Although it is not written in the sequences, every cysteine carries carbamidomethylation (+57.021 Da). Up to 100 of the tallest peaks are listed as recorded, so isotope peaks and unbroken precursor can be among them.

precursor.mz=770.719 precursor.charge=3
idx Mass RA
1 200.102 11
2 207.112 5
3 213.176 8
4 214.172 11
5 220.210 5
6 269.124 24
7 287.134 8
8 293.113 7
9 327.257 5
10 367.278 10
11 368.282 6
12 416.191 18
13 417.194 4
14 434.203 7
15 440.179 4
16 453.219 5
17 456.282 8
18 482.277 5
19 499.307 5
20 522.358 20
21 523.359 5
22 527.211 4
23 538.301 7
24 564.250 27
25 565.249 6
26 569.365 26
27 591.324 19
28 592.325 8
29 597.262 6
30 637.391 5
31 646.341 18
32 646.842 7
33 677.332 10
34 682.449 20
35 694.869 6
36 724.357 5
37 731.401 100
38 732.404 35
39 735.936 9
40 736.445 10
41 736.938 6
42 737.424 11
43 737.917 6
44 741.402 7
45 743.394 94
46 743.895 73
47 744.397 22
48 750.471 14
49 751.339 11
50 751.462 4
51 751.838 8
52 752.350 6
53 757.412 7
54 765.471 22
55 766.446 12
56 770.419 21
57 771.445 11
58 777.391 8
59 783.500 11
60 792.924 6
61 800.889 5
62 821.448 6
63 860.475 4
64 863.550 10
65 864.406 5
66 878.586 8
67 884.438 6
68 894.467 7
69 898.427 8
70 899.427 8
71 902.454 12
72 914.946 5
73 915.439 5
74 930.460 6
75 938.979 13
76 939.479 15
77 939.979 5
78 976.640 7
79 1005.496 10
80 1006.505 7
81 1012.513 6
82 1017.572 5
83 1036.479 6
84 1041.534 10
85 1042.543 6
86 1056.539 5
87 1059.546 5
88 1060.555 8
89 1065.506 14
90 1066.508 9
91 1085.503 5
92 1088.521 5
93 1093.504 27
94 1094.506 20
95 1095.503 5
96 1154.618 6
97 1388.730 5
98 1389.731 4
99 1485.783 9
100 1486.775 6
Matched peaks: b2 200.102; b3-H2O 269.124; b3 287.134; b4-H2O 416.191; b4-H2O 13C 417.194; b4 434.203; int FYE 440.179; int SFYE 527.211; y4 538.301; int PPHLF 592.325; b5 597.262; y11++ 646.341; y11++ 13C 646.842; y12++ 694.869; y6 724.357; y13++ 743.394; y13++ 13C 743.895; y13++ 13C2 744.397; y14++ 792.924; y8 894.467; y16-NH3++ 930.460; y16++ 938.979; y16++ 13C 939.479; y16++ 13C2 939.979; y17++ 1012.513; y9 1041.534; y9 13C 1042.543; y10 1154.618; y12 1388.730; y12 13C 1389.731; y13 1485.783; y13 13C 1486.775
Putative IDs:
* (+43.01)-GVSFYEVPPHLFAVADTVYR (firm, 99%)
Modified residues: carbamylation on the N-terminus | Elemental formula: C109H156N26O30 | Calculated monoisotopic mass: 2309.1481 Da | Intensity explained: 36% | Protein: Unconventional myosin-Ic (MYO1C, O00159) | Position in protein: 106-125 | Neutral mass: 2309.135 Da | Order taken from the database: G1-V2, A13-V14, A15-D16, T17-R20

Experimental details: Species: Homo sapiens. Protease for the digest: trypsin. Fragment ions were generated by HCD.